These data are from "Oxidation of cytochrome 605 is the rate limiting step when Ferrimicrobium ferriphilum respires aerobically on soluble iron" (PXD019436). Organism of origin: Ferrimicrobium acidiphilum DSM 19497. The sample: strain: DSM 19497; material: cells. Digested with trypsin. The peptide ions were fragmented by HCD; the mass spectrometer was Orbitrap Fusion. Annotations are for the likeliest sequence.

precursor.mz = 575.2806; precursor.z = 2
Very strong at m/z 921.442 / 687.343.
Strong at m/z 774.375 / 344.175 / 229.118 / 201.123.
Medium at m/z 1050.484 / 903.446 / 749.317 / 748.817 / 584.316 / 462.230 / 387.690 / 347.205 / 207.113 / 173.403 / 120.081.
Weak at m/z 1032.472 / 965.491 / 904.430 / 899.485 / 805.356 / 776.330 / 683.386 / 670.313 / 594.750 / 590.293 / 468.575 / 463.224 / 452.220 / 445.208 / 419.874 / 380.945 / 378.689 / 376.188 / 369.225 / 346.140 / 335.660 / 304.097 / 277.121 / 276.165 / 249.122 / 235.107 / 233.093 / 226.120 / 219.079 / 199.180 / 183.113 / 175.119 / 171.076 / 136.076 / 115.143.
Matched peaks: y1 +R 175.119, y2 +T 276.165, y3 +A 347.205, y4 +D 462.230, y5 +Q 590.293, y6 +P 687.343, y6++ 344.175, y7 +S 774.375, y7++ 387.690, y8 +F 921.442, y9 +E 1050.484, b2 +VE 229.118, b3 +F 376.188, b4 +S 463.224, y6-NH3++ 335.660, y7-H2O++ 378.689, y8-H2O++ 452.220, y9-H2O 1032.472, b4-H2O 445.208, b6-H2O 670.313, a2 201.123, FS-CO internal 207.113, PQ internal 226.120, FS internal 235.107, EF-CO internal 249.122, EF internal 277.121, imm(F) 120.081
Top hit: VEFSPQDATR
Match confidence: 0.99
Competing matches: none
Elemental formula: C49H76N14O18
Calculated mass: 1148.5462 Da
Mass error: +0.4 ppm
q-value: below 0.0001
Measured neutral mass: 1148.547 Da
Peptide ends: one end was not made by the enzyme
Order taken from the database: none